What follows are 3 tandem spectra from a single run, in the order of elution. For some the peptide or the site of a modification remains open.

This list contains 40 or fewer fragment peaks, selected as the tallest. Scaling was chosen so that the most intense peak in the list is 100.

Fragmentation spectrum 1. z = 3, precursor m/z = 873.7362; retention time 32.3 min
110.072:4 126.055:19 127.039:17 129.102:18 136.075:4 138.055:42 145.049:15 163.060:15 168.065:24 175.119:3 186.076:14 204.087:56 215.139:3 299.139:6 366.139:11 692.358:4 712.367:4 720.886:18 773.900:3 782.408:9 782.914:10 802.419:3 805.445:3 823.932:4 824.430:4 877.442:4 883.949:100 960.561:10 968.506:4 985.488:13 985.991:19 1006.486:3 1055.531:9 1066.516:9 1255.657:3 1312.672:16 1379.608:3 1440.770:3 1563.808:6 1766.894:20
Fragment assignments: nothing assigned
Peptide candidates: unknown

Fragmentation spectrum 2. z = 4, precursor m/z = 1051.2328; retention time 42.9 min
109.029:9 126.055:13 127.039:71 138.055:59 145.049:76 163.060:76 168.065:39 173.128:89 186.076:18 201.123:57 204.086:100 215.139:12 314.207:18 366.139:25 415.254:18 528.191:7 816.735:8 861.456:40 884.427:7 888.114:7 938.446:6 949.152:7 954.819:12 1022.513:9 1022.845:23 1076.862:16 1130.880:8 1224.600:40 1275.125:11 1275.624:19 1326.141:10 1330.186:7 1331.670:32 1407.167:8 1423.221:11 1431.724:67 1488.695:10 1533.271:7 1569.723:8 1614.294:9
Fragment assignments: nothing assigned
Peptide candidates: no confident match

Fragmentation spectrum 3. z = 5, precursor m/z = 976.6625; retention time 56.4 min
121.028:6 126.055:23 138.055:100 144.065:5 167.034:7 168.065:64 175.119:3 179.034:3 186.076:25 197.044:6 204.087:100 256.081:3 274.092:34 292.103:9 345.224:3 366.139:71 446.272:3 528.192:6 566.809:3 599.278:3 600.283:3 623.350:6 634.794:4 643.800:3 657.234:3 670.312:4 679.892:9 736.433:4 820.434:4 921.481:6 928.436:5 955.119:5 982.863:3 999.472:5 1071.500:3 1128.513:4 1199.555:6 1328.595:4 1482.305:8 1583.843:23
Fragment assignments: HexNAc fragment oxonium = 138.055, HexNAc oxonium = 204.087, HexHexNAc oxonium = 366.139, HexNAc-2H2O oxonium = 168.065, NeuAc-H2O oxonium = 274.092, HexNAc-H2O oxonium = 186.076, Y1 2+ = 1583.843, NeuAc oxonium = 292.103, b12 2+ = 679.892, Y0 2+ = 1482.305, b11 2+ = 623.350, Hex2HexNAc oxonium = 528.192, y8 = 921.481, HexNAc fragment oxonium = 144.065, y7 = 820.434, b13 2+ = 736.433, b10 2+ = 566.809, HexHexNAcNeuAc oxonium = 657.234, y3 = 345.224, y4 = 446.272, y1 = 175.119
Peptide candidates:
- LSLHRPALEDLLLGSEAN(HexNAc4Hex5NeuAc1)LTC(cam)TLTGLR picked at isotope +2 - high, 90%
Modifications: an N-glycan of composition HexNAc4Hex5NeuAc1 on N18 and carbamidomethylation on C21 | Bonds covered: 9 of 26

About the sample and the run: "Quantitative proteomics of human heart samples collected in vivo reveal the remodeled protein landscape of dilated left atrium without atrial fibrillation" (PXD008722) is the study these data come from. Sample source (organism): Homo sapiens. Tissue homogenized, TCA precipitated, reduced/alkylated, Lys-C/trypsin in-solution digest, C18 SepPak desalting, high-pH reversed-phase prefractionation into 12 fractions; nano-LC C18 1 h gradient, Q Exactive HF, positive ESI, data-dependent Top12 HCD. Experimental condition: material: right atrium biopsy; clinical group: mitral valve regurgitation; fraction: 5. Proteins were subjected to digestion with trypsin. The experiment used HCD for fragmentation.